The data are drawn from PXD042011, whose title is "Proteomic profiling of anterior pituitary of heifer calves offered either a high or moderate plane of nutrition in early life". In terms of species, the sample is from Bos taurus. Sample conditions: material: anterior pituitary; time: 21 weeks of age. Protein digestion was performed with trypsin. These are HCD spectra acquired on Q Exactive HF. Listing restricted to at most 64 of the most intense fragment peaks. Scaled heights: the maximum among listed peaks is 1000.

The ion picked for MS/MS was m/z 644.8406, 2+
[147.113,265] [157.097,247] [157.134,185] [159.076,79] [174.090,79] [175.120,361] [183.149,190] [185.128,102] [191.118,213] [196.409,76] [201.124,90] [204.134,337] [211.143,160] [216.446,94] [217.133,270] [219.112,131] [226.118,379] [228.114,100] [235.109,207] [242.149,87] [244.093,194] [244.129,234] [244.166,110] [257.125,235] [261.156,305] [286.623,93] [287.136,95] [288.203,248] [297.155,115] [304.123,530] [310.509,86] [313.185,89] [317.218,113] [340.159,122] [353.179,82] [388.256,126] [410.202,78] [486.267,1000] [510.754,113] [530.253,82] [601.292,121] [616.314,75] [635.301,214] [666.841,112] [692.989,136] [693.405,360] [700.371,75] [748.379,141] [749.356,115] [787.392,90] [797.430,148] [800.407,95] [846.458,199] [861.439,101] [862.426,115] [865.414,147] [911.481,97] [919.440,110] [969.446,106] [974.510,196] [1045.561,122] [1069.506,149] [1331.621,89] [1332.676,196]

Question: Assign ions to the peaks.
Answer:
y1: 147.113
b2: 157.097
y2: 204.134
b3-H2O: 226.118
int. ALG: 242.149
b3: 244.129
int. SAQ: 287.136
b4-H2O: 297.155
y3: 317.218
y4: 388.256
y8: 846.458
y9: 974.510
y10: 1045.561

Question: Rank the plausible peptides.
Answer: {"GVSAQDTELALGK": "99%"}

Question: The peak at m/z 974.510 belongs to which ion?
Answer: m/z 974.510 is identified as y9, representing the last 9 residues (QDTELALGK), charge 1+.

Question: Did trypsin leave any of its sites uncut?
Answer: None.